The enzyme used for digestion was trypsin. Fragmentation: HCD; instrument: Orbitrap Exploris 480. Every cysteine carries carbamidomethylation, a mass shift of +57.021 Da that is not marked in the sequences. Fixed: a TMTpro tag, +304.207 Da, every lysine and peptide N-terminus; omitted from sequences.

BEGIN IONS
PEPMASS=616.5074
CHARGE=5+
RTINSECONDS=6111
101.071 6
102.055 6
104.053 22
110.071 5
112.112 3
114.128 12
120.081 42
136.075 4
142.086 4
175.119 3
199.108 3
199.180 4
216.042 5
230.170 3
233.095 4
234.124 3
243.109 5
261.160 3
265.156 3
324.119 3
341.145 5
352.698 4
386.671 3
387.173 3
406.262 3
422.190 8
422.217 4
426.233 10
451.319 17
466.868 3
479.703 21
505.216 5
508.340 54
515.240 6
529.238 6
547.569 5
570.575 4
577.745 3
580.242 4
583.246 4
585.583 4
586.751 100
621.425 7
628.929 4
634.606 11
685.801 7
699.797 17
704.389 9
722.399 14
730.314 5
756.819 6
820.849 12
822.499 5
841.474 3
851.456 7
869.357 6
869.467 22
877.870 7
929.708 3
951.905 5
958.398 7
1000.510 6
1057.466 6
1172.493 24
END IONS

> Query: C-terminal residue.
K (lysine).

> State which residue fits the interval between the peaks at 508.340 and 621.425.
The gap is 113.085, which matches leucine or isoleucine (L/I), residue mass 113.084.

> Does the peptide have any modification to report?
Reportable modification: yes; phosphorylation on Y3.

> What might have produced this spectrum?
1. SHY[Phospho]ADVDPENQNFLLESNLGK | 99%

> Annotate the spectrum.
{"586.751": "b7^2+", "508.340": "y2", "120.081": "immonium F", "1172.493": "b7", "479.703": "b5^2+", "451.319": "y1", "699.797": "b9^2+", "820.849": "b11^2+", "422.190": "b4^2+", "621.425": "y3", "958.398": "b5", "877.870": "b12^2+", "102.055": "immonium E", "101.071": "immonium Q", "529.238": "b6^2+", "756.819": "b10^2+", "869.357": "b12-NH3^2+", "1057.466": "b6", "822.499": "y5", "216.042": "immonium Y(ph)", "110.071": "immonium H", "730.314": "internal PENQNF", "341.145": "internal PEN", "243.109": "internal NQ", "583.246": "internal PENQN", "136.075": "immonium Y", "386.671": "b3^2+", "577.745": "b7-H2O^2+", "265.156": "b2^2+", "261.160": "internal FL"}

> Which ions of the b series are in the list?
b2, b3, b4, b5, b6, b7, b9, b10, b11 and b12.

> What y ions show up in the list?
y1, y2, y3 and y5.